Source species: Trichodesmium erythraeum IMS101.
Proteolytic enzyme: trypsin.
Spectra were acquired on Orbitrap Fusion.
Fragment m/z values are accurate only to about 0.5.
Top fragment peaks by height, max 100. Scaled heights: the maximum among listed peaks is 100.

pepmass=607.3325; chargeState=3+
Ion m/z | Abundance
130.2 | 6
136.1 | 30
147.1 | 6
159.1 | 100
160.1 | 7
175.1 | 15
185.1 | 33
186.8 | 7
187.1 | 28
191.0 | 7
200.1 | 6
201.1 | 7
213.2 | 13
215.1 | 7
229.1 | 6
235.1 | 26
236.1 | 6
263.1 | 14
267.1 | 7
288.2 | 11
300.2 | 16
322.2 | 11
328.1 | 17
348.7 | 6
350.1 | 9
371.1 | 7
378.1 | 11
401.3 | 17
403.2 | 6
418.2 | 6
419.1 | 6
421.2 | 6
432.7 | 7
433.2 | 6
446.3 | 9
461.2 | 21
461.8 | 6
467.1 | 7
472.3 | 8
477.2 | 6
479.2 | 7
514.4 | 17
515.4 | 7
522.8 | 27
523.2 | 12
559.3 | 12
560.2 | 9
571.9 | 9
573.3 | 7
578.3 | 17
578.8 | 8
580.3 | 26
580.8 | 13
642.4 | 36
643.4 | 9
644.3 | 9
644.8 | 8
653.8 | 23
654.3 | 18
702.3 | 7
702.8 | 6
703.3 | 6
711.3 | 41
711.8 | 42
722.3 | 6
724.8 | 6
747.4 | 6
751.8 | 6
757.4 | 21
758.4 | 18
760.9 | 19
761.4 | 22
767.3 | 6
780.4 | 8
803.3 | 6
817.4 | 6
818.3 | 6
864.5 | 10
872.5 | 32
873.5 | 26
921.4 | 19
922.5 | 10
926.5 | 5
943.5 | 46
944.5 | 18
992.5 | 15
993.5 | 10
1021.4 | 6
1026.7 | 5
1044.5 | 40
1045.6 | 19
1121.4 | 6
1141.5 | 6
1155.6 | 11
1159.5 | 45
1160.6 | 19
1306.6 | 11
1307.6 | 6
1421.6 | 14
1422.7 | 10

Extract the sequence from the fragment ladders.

The 3+ precursor ion, m/z 607.3325, has neutral mass 1818.976 Da.

Start at 19.018 (water plus a proton) and follow the y series from the C-terminus:
y1 175.1: +156.1 = R
y2 288.2: +113.1 = L/I
y3 401.3: +113.1 = L/I
y4 514.4: +113.1 = L/I
y5 642.4: +128.0 = K/Q
y6 757.4: +115.0 = D
y7 872.5: +115.1 = D
y8 943.5: +71.0 = A
y9 1044.5: +101.0 = T
y10 1159.5: +115.0 = D
y12 1421.6: +262.1 = a gap consistent with D + F, or D + M(+15.99), or M + M, or V + Y
Last y ion to whole peptide (MH+): 398.4 = an unassigned stretch

The b series goes from the N-terminus, and its starting value is a proton (1.007):
b? 187.1: +186.1 = a gap consistent with W, or A + D, or E + G, or S + V
b? 300.2: +113.1 = L/I

The complement of y 1421.6 lies 99.2 from b 300.2: V

Reading, N- to C-terminus: <186.1>LV<262.1>DTADD(K/Q)LLLR (unresolved stretches are given as masses). Mass does not tell L from I, so L stands for either.

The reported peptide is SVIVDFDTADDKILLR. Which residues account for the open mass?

186.1: SV, 186.100 by calculation
262.1: DF, 262.095 by calculation
Peptide mass: 1818.973 Da (calculated).

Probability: 0.99
Interpreted peaks: 159.1 is a(2) | 175.1 is y(1) | 187.1 is b(2) | 201.1 is y(3)²⁺ | 288.2 is y(2) | 300.2 is b(3) | 401.3 is y(3) | 472.3 is y(8)²⁺ | 514.4 is y(4) | 515.4 is y(4) iso1 | 522.8 is y(9)²⁺ | 580.3 is y(10)²⁺ | 642.4 is y(5) | 643.4 is y(5) iso1 | 644.8 is b(12)-H2O²⁺ or y(11)-H2O²⁺ | 653.8 is b(12)²⁺ or y(11)²⁺ | 711.8 is y(12)²⁺ | 751.8 is y(13)-H2O²⁺ | 757.4 is y(6) | 761.4 is y(13)²⁺ | 817.4 is y(14)²⁺ | 872.5 is y(7) | 926.5 is y(8)-NH3 | 943.5 is y(8) | 944.5 is y(8) iso1 | 1044.5 is y(9) | 1045.6 is y(9) iso1 | 1159.5 is y(10) | 1160.6 is y(10) iso1 | 1306.6 is y(11) or b(12) | 1421.6 is y(12) | 1422.7 is y(12) iso1